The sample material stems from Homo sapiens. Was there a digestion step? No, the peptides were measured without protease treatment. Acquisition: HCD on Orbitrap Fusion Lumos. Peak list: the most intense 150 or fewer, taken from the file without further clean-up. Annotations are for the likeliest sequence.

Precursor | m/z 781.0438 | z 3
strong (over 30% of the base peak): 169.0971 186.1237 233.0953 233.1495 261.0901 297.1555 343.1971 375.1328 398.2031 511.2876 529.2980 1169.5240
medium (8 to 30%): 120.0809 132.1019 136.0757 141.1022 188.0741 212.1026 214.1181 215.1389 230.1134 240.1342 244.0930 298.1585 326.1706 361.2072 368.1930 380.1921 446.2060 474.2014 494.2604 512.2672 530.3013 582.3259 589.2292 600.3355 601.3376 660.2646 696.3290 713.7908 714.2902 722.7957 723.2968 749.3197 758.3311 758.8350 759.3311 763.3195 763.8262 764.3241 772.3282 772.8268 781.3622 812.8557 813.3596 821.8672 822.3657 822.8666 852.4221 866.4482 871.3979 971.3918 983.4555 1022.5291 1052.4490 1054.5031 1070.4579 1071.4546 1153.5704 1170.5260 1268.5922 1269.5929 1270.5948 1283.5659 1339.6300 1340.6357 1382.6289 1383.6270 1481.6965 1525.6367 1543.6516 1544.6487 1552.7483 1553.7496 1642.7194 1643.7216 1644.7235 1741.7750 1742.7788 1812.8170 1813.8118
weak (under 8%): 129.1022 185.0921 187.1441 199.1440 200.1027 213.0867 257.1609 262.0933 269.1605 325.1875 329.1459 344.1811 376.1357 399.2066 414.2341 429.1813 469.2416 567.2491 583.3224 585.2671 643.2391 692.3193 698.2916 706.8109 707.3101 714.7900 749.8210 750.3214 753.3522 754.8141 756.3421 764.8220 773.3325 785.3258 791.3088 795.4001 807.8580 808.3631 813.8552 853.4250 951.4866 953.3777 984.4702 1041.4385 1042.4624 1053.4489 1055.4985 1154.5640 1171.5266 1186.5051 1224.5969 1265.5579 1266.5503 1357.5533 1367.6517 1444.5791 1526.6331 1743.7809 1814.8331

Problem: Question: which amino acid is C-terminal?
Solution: L/I (leucine or isoleucine).

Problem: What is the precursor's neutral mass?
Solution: In daltons, 2340.110, from (m/z − 1.00728) × 3.

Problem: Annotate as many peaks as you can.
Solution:
ion	m/z
internal PAQ	297.1555
y5	529.2980
y2	233.1495
b3	375.1328
b2	261.0901
y5-18	511.2876
internal AP	169.0971
internal PAQT	398.2031
internal NV-28	186.1237
a2	233.0953
y3-18	343.1971
y6	600.3355
b15^2	772.3282
y1	132.1019
b15-18^2	763.3195
internal AP-28	141.1022
a4	446.2060
b15-18^2 iso1	763.8262
internal APAQ	368.1930
b4	474.2014
b16^2	821.8672
y5 iso1	530.3013
b16^2 iso1	822.3657
y6-18	582.3259
b16	1642.7194
b16 iso1	1643.7216
b14^2 iso1	723.2968
internal PAQ iso1	298.1585
b15	1543.6516
y2-18	215.1389
b15^2 iso1	772.8268
y3	361.2072
b14-18^2 iso1	714.2902
b18	1812.8170
internal QT-18	212.1026
b16^2 iso2	822.8666
y5-17	512.2672
internal QT	230.1134
b14-18^2	713.7908
b15-18^2 iso2	764.3241
b14^2	722.7957
internal NV	214.1181
internal APA	240.1342
b15 iso1	1544.6487
internal EN	244.0930
b16-18^2 iso1	813.3596
b17^2	871.3979
b17	1741.7750
b6	660.2646
b17 iso1	1742.7788
b5	589.2292
b18 iso1	1813.8118
b15-18	1525.6367
b16-18^2	812.8557
b16 iso2	1644.7235
y6 iso1	601.3376
internal VV	199.1440
internal AQ	200.1027
b6-17	643.2391
b14	1444.5791
b3 iso1	376.1357
b7	791.3088
b15-18 iso1	1526.6331
b16-18^2 iso2	813.8552
y4-18	414.2341
internal NVD	329.1459
b2 iso1	262.0933
b15^2 iso2	773.3325
b14-18^2 iso2	714.7900
b13	1357.5533
b17 iso2	1743.7809
y3-17	344.1811
internal PAQT iso1	399.2066
b15-18^2 iso3	764.8220

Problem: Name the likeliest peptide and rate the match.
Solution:
#1 MENVDAMGVHTGDSVVVAPAQTL, 0.99

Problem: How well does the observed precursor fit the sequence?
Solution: m/z calculated: 781.0436. Resulting error: +0.3 ppm.